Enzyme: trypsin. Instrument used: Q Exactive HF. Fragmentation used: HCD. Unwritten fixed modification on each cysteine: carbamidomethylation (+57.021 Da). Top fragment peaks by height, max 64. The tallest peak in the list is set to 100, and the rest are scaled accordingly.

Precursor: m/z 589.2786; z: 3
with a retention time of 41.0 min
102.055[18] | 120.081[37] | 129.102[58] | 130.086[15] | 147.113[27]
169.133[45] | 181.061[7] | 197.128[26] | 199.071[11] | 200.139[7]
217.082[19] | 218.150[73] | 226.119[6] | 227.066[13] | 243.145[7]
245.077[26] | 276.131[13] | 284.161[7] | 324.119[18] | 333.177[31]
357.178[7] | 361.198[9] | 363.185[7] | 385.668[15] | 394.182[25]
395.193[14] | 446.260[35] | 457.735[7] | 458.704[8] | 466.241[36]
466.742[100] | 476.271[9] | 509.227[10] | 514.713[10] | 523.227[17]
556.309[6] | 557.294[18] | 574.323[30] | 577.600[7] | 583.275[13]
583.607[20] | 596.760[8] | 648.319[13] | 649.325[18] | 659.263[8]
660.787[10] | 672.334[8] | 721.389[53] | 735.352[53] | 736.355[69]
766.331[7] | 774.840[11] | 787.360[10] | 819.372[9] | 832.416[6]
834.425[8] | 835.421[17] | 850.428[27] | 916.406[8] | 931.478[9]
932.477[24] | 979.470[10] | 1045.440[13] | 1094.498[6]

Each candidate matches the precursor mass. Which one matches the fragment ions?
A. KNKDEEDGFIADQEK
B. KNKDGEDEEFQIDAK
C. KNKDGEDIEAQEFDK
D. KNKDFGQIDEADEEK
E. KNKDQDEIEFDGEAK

B. The matched b and y ions number 6 for A, 22 for B, 8 for C, 3 for D and 5 for E.

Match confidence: 0.99
What each peak is:
102.055 immonium E
120.081 immonium F
129.102 y1-18
130.086 y1-17
147.113 y1
200.139 y2-18
217.082 int(ED-28)
218.150 y2
226.119 b2-17
227.066 int(ED-18)
243.145 b2
245.077 int(ED)
333.177 y3
357.178 int(QID)
361.198 y6^2+
385.668 b7-17^2+
394.182 b7^2+
446.260 y4
458.704 b8^2+
514.713 b9-17^2+
523.227 b9^2+
556.309 y5-18
557.294 y5-17
574.323 y5
583.275 p-18^3+
583.607 p-17^3+
596.760 b10^2+
660.787 b11^2+
672.334 b6
721.389 y6
766.331 b13-17^2+
774.840 b13^2+
787.360 b7
819.372 y14^2+
832.416 y7-18
850.428 y7
916.406 b8
979.470 y8
1045.440 b9
1094.498 y9